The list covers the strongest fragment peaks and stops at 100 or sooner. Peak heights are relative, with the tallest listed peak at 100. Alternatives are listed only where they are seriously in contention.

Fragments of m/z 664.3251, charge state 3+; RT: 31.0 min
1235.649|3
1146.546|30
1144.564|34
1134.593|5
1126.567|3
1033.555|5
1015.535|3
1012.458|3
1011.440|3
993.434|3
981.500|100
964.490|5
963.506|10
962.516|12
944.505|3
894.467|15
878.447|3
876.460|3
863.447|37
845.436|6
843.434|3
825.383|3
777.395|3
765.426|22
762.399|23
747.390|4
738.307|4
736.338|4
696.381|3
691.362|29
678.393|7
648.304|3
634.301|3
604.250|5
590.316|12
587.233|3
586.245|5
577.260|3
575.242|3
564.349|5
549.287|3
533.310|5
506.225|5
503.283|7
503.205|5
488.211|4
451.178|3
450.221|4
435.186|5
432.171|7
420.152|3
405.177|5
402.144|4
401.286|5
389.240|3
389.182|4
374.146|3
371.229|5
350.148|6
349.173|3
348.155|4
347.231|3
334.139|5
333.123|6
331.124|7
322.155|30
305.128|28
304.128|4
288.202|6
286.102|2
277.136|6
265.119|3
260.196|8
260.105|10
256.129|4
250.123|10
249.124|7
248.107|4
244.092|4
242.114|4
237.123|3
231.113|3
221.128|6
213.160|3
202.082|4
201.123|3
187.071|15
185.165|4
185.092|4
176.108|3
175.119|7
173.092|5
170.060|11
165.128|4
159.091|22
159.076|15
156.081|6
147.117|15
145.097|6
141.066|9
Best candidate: GEFTGTYTTAVTATSNEIK
Confidence in the match: fair
Marked peaks:
* 159.08 = a2
* 187.07 = b2
* 260.20 = y2
* 331.12 = internal-SNE
* 334.14 = b3
* 371.23 = y3-H2O
* 389.24 = y3
* 432.17 = internal-TSNE
* 435.19 = b4
* 503.28 = y4
* 575.24 = b6-H2O
* 590.32 = y5
* 691.36 = y6
* 738.31 = b7-H2O
* 762.40 = y7
* 845.44 = y8-H2O
* 863.45 = y8
* 944.51 = y9-H2O
* 962.52 = y9
* 1011.44 = b10-H2O
* 1015.54 = y10-H2O
* 1033.56 = y10
* 1134.59 = y11
* 1235.65 = y12

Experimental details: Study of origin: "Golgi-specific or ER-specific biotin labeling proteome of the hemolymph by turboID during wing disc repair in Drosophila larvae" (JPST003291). The origin of the sample is Drosophila melanogaster. Sample conditions: material: larval hemolymph; genotype: fat body Mgat2-V5-TurboID (Golgi-targeted); treatment: wing disc ablation. Digestion enzyme: trypsin. MS/MS on Q Exactive, fragmentation by HCD.